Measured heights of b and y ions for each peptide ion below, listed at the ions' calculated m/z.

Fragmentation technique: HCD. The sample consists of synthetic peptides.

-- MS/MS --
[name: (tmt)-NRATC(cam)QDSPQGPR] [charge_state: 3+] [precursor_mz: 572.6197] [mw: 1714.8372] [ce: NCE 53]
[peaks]
538.261 / 100.00 b7++
175.119 / 89.31 y1
344.213 / 71.44 b1
641.337 / 67.87 y6
329.193 / 41.06 y3
272.172 / 33.94 y2
250.661 / 26.78 b2++
480.748 / 26.78 b6++
457.252 / 25.00 y4
416.718 / 19.64 b5++
1075.515 / 17.86 b7
336.703 / 14.28 b4++
756.363 / 8.93 y7
832.430 / 8.93 b5
500.314 / 7.14 b2
581.777 / 7.14 b8++
672.399 / 7.14 b4
286.179 / 5.36 b3++
229.130 / 3.57 y4++
884.422 / 3.57 y8
960.488 / 3.57 b6

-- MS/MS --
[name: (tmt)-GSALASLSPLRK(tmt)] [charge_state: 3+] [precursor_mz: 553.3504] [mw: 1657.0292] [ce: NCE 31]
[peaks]
716.414 / 100.00 b6
376.276 / 65.09 y1
916.530 / 63.48 b8
629.382 / 57.13 b5
641.888 / 42.85 b11++
558.345 / 41.26 b4
686.430 / 41.26 y11++
829.498 / 39.67 b7
371.760 / 34.91 y4++
445.261 / 30.15 b3
550.853 / 22.22 y8++
642.914 / 22.22 y10++
607.395 / 20.63 y9++
415.276 / 15.87 y5++
287.192 / 14.28 b1
1029.662 / 9.52 y7
942.630 / 7.93 y6
266.692 / 4.76 y2++
1126.667 / 4.76 b10

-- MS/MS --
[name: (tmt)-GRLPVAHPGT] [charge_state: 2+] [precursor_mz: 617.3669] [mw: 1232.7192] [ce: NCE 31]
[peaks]
960.594 / 100.00 b7
480.801 / 83.01 b7++
274.140 / 58.01 y3
823.535 / 25.00 b6
557.838 / 18.99 b9++
529.327 / 12.00 b8++
411.199 / 6.00 y4
752.498 / 6.00 b5
412.271 / 5.00 b6++
443.293 / 4.00 b2
177.087 / 2.00 y2
556.377 / 2.00 b3
678.357 / 2.00 y7
120.066 / 1.00 y1